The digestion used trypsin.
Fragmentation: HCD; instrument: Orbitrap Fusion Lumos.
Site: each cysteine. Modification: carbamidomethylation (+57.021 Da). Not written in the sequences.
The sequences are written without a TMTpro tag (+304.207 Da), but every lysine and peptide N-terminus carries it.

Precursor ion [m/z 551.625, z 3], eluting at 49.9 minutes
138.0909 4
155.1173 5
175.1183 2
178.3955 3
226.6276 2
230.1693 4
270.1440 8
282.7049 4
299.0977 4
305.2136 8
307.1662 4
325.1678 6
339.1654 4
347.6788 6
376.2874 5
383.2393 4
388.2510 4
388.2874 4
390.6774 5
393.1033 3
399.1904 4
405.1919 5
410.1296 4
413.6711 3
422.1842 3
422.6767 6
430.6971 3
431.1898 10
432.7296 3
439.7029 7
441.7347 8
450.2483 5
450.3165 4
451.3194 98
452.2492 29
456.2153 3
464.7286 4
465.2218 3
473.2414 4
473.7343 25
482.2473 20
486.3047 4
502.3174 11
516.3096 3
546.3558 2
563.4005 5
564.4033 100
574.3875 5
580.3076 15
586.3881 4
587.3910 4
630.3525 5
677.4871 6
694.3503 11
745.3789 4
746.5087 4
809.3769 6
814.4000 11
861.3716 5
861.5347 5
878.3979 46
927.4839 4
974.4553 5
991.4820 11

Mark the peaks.
564.4033,y2
451.3194,y1
878.3979,b5-H3PO4
452.2492,b1
580.3076,b2
991.4820,b6-H3PO4
694.3503,b3
305.2136,whole tag
809.3769,b4
677.4871,y3
861.5347,y5-H3PO4
630.3525,b3-CH4SO
282.7049,y2++
745.3789,b4-CH4SO
746.5087,y4-H3PO4
516.3096,b2-CH4SO

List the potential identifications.
M(ox)QNDS(ph)ILK (99%)